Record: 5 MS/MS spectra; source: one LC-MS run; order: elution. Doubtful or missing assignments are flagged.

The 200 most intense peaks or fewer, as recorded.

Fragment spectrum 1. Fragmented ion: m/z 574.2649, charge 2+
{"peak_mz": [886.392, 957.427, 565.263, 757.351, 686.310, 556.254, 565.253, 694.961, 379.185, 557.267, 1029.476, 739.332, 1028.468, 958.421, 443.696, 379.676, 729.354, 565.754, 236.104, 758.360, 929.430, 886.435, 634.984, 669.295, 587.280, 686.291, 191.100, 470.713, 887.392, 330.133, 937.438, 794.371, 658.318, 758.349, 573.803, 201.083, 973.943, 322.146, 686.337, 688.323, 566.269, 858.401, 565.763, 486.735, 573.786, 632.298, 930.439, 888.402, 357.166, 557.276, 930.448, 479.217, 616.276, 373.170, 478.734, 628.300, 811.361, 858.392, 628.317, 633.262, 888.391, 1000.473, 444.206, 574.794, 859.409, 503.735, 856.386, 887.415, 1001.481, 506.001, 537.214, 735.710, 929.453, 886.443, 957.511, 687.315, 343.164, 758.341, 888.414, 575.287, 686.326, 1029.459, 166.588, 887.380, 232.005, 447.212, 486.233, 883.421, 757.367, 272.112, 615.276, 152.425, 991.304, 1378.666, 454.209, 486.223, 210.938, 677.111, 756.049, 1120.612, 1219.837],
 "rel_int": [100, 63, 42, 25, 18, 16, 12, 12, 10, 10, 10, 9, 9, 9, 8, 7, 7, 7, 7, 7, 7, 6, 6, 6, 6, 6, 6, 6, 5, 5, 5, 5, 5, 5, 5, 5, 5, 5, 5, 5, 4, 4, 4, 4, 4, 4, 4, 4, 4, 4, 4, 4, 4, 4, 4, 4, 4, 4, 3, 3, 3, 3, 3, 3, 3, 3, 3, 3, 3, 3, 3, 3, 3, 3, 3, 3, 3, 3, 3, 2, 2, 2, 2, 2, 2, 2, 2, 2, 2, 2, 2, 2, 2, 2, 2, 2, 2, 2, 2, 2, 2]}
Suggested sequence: [+42.0106]-SAEREAAEAAT
Assignment confidence: confident, 98%
Cleavages seen: 9 of 10
Protein: Synaptic vesicle membrane protein VAT-1 homolog (Vat1, Q62465)
Peak labels:
191.100 y(2)
201.083 b(2)
330.133 b(3)
343.164 internal AAEA
373.170 y(4)-H2O
379.185 b(7)^2+
443.696 b(8)^2+
444.206 y(5)-H2O
470.713 b(9)-NH3^2+
479.217 b(9)^2+
486.233 b(4)
565.263 parent-H2O^2+
565.763 parent-H2O^2+ isotope
566.269 parent-H2O^2+ 2nd isotope
587.280 a(5)
615.276 b(5)
658.318 a(6)
669.295 b(6)-NH3
686.310 b(6)
687.315 b(6) isotope
729.354 a(7)
739.332 b(7)-H2O
757.351 b(7)
758.349 b(7) isotope
858.401 a(8)
859.409 a(8) isotope
886.392 b(8)
929.430 y(9)-H2O
930.439 y(9)-H2O isotope
957.427 b(9)
1000.473 y(10)-H2O
1001.481 y(10)-H2O isotope
1028.468 b(10)
1029.476 b(10) isotope

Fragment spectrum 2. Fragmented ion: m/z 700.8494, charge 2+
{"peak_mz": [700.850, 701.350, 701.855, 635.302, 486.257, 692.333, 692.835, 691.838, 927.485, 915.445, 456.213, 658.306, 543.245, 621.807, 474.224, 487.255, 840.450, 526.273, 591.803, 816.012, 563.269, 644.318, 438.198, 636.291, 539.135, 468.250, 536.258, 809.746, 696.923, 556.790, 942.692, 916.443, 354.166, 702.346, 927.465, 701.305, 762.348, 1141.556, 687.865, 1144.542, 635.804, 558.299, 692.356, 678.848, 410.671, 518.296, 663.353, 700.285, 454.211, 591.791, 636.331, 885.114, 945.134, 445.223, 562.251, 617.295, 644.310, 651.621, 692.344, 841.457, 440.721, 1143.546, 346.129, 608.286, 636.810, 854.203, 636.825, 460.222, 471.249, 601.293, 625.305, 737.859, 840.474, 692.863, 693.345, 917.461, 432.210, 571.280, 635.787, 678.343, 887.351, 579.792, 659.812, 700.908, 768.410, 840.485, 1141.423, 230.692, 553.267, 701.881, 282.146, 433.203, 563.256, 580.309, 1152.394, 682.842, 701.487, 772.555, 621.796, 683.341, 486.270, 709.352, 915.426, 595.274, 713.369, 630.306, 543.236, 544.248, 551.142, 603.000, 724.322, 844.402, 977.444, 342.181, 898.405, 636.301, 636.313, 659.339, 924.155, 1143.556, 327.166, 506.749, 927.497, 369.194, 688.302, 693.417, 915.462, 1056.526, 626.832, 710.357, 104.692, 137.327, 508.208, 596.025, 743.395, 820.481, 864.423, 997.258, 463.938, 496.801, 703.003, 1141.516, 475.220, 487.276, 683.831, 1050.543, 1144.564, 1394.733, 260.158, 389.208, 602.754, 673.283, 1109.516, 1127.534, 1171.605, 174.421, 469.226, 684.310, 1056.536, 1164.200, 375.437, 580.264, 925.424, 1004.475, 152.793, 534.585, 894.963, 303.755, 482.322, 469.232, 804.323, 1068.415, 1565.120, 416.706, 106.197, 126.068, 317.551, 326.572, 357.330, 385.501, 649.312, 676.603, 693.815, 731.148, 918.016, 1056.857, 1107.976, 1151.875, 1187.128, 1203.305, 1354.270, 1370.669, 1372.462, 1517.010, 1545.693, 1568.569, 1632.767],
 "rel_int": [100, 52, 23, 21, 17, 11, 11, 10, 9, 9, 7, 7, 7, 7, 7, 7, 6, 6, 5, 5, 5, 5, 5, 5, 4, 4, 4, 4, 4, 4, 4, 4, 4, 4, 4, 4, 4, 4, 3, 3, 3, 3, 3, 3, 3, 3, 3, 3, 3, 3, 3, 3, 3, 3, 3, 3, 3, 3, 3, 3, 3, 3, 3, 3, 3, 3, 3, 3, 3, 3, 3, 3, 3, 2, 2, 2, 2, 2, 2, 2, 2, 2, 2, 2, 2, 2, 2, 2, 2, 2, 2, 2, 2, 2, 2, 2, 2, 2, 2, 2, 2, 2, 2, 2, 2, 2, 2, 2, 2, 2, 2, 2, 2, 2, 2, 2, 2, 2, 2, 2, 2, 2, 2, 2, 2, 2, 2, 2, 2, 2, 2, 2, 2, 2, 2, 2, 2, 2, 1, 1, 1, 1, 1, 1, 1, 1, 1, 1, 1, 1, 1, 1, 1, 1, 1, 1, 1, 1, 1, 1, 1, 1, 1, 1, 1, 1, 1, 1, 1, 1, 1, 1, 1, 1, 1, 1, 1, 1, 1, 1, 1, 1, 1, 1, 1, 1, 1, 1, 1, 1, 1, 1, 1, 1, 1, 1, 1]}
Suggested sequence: [+42.0106]-SKSESPKEPEQL
Assignment confidence: confident, 98%
Cleavages seen: 10 of 11
Protein: Heterogeneous nuclear ribonucleoprotein A1 (Hnrnpa1, P49312)
Peak labels:
260.158 y(2)
327.166 b(3)-H2O
389.208 y(3)
432.210 internal KSES
456.213 b(4)-H2O
468.250 y(4)-H2O
469.232 y(4)-NH3
474.224 b(4)
486.257 y(4)
506.749 b(9)^2+
543.245 b(5)-H2O
544.248 b(5)-H2O isotope
571.280 b(10)^2+
635.302 b(11)^2+
635.804 b(11)^2+ isotope
636.301 b(11)^2+ 2nd isotope
636.331 y(11)^2+
658.306 b(6)
691.838 parent-H2O^2+
692.333 parent-NH3^2+
692.344 parent-H2O^2+ isotope
692.835 parent-NH3^2+ isotope
700.850 parent^2+
701.350 parent^2+ isotope
701.855 parent^2+ 2nd isotope
709.352 internal PKEPEQ
710.357 internal PKEPEQ isotope
743.395 y(6)
840.450 y(7)
841.457 y(7) isotope
915.445 b(8)
916.443 b(8) isotope
927.485 y(8)
1056.526 y(9)
1141.556 b(10)
1143.556 y(10)
1144.564 y(10) isotope

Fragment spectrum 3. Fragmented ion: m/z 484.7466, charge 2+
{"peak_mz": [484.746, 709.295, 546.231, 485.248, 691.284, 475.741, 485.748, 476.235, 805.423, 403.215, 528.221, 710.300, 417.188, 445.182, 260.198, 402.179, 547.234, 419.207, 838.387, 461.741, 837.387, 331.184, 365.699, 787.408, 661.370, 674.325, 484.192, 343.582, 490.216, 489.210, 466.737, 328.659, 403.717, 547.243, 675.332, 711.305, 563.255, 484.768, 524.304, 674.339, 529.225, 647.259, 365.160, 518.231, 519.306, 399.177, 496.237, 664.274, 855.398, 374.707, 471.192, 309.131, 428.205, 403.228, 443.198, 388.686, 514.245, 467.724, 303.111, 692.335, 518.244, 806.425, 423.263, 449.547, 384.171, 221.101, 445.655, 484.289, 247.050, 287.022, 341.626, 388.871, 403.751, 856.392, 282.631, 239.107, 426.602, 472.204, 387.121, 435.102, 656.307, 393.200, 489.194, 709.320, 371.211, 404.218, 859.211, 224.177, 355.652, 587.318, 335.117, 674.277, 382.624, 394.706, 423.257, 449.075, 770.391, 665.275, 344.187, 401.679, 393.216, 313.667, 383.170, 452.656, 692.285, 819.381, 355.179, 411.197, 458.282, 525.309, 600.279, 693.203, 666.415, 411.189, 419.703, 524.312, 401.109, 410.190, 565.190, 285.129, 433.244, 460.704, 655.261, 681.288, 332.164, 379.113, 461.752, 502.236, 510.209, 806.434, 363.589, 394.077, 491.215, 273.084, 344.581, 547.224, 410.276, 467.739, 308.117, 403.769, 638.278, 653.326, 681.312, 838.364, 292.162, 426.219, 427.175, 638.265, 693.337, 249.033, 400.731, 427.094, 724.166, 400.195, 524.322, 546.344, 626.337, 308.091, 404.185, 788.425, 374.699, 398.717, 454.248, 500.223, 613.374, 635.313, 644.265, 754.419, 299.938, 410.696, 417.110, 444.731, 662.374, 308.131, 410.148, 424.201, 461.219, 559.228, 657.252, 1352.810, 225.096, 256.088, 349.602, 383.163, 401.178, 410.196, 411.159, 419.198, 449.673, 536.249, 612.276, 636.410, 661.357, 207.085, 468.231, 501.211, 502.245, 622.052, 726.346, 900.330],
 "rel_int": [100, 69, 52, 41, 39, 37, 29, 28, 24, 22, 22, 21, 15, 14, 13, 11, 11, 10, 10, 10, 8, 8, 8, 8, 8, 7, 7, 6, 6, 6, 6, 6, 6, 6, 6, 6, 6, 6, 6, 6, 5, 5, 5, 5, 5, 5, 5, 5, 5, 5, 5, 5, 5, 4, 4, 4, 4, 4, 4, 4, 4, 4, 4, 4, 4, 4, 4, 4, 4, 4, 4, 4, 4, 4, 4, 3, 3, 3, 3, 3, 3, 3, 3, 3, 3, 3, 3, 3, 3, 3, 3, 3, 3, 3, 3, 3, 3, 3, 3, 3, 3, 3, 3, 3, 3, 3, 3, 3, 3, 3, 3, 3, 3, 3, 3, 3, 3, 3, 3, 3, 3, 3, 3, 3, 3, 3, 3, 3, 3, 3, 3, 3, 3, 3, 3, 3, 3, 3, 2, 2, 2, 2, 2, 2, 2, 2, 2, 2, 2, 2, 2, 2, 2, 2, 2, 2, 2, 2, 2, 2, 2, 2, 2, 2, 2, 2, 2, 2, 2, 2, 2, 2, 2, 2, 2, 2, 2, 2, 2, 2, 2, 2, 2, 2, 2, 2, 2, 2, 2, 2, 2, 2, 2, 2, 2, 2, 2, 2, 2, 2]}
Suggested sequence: YGNGPGYKL
Assignment confidence: leaning, 65%
Peak labels:
260.198 y(2)
374.707 y(7)^2+
394.706 y(8)-NH3^2+
403.215 y(8)^2+
403.717 y(8)^2+ isotope
410.190 b(8)-H2O^2+
419.198 b(8)^2+
423.263 y(3)
475.741 parent-H2O^2+
476.235 parent-NH3^2+
484.746 parent^2+
485.248 parent^2+ isotope
485.748 parent^2+ 2nd isotope
489.210 b(5)
528.221 b(6)-H2O
529.225 b(6)-H2O isotope
546.231 b(6)
547.234 b(6) isotope
691.284 b(7)-H2O
692.285 b(7)-H2O isotope
709.295 b(7)
710.300 b(7) isotope
711.305 b(7) 2nd isotope
805.423 y(8)
806.425 y(8) isotope
806.434 y(8) isotope
819.381 b(8)-H2O
837.387 b(8)

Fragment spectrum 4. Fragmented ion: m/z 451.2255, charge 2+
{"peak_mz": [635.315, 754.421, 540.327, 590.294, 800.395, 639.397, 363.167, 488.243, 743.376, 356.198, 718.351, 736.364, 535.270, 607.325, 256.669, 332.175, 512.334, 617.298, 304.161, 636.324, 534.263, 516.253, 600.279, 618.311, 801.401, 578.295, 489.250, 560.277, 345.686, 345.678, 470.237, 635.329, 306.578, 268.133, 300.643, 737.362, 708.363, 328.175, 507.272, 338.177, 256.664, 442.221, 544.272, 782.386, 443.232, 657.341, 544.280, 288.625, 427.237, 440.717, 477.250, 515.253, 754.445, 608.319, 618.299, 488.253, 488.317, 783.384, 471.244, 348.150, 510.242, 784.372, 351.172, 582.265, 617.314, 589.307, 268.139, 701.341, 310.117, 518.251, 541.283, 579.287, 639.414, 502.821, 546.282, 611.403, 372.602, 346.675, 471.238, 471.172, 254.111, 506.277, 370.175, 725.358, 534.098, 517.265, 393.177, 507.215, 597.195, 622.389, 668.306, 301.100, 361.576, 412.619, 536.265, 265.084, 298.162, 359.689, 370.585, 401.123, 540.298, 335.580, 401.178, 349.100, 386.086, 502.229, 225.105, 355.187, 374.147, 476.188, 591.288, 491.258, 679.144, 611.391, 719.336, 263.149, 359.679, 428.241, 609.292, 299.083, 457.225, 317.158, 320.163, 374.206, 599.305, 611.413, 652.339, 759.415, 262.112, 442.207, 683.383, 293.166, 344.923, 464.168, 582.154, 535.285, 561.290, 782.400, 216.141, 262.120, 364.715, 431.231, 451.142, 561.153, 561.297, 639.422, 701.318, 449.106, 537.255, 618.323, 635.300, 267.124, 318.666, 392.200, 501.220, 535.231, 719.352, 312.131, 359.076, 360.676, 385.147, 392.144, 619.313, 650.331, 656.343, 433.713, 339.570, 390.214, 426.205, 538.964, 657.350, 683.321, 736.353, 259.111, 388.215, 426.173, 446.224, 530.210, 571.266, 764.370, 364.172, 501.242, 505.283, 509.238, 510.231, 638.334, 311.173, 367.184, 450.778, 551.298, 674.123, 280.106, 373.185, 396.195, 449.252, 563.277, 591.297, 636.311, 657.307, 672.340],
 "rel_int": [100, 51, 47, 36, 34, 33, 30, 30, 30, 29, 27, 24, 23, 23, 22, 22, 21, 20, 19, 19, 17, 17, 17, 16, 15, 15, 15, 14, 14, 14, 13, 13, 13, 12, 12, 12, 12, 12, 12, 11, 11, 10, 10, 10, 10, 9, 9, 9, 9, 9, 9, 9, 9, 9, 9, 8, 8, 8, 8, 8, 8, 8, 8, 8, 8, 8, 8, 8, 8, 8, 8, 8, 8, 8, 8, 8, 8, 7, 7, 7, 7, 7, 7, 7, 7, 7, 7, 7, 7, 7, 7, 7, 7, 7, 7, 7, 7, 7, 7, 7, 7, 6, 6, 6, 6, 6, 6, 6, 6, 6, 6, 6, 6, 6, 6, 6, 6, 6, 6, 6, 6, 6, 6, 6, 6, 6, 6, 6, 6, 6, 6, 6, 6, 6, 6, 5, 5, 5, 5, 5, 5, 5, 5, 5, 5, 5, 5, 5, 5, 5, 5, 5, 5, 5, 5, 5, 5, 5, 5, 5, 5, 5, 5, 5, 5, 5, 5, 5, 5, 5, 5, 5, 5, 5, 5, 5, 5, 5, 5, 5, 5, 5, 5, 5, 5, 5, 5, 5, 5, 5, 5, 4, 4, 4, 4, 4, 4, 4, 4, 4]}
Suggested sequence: TGSKNFTF
Assignment confidence: fairly confident, 95%
Cleavages seen: 7 of 7
Protein: Neurabin-1 (Ppp1r9a, H3BJD6)
Peak labels:
320.163 y(5)-NH3^2+
356.198 b(4)-H2O
359.679 b(7)-H2O^2+
363.167 internal NFT
364.172 internal NFT isotope
374.206 b(4)
390.214 internal KNF
396.195 y(3)-H2O
442.221 parent-H2O^2+
470.237 b(5)-H2O
471.238 b(5)-H2O isotope
471.244 b(5)-H2O isotope
477.250 internal SKNF
488.243 b(5)
489.250 b(5) isotope
491.258 internal KNFT
510.231 y(4)-H2O
607.325 a(6)
635.315 b(6)
636.324 b(6) isotope
638.334 y(5)-H2O
656.343 y(5)
718.351 b(7)-H2O
719.336 b(7)-NH3
719.352 b(7)-H2O isotope
725.358 y(6)-H2O
736.364 b(7)
737.362 b(7) isotope
743.376 y(6)
782.386 y(7)-H2O
783.384 y(7)-H2O isotope
800.395 y(7)
801.401 y(7) isotope

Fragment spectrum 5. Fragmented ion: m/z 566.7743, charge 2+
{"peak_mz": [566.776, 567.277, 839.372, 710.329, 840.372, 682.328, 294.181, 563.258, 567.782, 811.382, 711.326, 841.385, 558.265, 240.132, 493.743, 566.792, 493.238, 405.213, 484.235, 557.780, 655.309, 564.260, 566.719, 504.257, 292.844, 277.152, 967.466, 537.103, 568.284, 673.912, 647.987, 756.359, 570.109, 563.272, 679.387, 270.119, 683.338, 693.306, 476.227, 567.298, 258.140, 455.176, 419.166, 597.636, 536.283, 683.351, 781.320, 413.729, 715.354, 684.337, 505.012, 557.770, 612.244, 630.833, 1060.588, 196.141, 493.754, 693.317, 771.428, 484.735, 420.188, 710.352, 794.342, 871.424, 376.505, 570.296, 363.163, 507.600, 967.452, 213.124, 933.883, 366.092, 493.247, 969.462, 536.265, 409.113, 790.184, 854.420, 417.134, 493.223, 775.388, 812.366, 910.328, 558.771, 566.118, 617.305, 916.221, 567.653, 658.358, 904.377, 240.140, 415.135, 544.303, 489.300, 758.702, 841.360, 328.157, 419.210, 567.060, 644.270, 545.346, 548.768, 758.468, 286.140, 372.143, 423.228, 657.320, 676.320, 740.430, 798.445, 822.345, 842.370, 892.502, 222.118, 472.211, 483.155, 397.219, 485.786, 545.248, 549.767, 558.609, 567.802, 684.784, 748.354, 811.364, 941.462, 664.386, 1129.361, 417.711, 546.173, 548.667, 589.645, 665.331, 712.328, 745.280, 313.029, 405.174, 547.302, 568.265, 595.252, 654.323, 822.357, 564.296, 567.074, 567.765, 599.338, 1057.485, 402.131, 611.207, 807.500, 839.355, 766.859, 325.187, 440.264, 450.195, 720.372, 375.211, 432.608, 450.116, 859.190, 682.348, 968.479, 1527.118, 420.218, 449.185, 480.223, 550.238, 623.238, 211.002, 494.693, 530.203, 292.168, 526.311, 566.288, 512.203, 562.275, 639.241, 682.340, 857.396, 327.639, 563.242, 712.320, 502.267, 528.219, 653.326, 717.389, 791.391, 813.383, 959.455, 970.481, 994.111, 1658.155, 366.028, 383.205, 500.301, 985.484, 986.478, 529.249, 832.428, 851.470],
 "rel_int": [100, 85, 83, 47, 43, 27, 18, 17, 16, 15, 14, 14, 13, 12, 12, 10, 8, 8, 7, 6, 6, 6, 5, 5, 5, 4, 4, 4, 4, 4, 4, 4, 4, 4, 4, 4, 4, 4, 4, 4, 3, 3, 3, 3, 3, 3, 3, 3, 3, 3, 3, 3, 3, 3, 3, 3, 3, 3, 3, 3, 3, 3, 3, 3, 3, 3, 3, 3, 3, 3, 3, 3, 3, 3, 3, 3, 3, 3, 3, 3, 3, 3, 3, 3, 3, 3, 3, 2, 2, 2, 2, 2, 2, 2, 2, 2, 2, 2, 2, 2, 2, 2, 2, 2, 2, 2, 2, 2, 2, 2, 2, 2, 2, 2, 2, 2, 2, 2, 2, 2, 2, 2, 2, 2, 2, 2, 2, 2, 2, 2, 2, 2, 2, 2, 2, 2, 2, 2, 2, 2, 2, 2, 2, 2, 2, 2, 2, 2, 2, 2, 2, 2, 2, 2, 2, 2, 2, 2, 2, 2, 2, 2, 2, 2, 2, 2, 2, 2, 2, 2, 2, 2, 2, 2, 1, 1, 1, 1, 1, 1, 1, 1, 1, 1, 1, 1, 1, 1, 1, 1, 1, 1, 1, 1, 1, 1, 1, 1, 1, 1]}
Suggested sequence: RDFGSFEKF
Assignment confidence: fairly confident, 95%
Cleavages seen: 6 of 8
Protein: Superoxide dismutase [Mn], mitochondrial (Sod2, P09671)
Peak labels:
277.152 y(2)-NH3
294.181 y(2)
405.213 y(3)-H2O
419.210 b(3)
420.188 b(7)^2+
423.228 y(3)
476.227 b(4)
484.235 b(8)^2+
484.735 b(8)^2+ isotope
545.248 b(5)-H2O
557.770 parent-H2O^2+
558.265 parent-NH3^2+
558.771 parent-NH3^2+ isotope
563.258 b(5)
564.260 b(5) isotope
566.776 parent^2+
570.296 y(4)
657.320 y(5)
693.306 b(6)-NH3
710.329 b(6)
711.326 b(6) isotope
712.328 b(6) 2nd isotope
811.382 a(7)
822.345 b(7)-NH3
839.372 b(7)
840.372 b(7) isotope
967.466 b(8)

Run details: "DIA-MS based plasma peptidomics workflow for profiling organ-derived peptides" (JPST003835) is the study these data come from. Species of origin: Mus musculus. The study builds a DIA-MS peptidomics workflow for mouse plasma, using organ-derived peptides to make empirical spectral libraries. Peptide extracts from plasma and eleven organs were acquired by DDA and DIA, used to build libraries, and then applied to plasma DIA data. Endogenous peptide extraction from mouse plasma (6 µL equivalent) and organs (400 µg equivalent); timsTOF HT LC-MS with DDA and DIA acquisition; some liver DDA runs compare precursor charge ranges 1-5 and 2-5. Sample details: material: plasma; extract: endogenous peptide extract. No enzymatic digestion preceded the measurement of these peptides. Source instrument: timsTOF HT.